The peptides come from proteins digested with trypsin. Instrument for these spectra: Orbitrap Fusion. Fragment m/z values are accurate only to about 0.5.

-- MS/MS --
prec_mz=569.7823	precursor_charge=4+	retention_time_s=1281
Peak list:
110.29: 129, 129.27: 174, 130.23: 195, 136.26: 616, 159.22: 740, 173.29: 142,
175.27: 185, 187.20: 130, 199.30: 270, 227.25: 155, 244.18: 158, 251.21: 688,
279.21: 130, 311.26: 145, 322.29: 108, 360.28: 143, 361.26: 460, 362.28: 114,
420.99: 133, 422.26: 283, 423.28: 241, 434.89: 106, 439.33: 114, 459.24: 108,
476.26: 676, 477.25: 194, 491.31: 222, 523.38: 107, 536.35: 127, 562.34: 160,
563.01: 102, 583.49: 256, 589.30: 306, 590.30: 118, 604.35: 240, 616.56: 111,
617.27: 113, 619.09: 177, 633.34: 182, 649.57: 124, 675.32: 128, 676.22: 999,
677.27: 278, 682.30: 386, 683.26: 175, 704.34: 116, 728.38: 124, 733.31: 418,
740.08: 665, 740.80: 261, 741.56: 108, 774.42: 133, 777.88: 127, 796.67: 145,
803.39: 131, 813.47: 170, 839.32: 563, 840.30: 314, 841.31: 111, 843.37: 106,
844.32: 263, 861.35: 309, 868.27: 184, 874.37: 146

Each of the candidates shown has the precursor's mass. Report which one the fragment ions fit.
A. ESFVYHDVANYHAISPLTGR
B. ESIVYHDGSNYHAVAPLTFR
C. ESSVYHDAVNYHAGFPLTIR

ESIVYHDGSNYHAVAPLTFR (B).

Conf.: 0.99
Marked peaks: 175.27 -> y1 +R | 322.29 -> y2 +F | 536.35 -> y4 +LT | 704.34 -> y6 +AP | 803.39 -> y7 +V | 874.37 -> y8 +A | 774.42 -> y14(2+) | 844.32 -> b7 | 633.34 -> y5 or b11(2+) | 110.29 -> imm(H) | 136.26 -> imm(Y)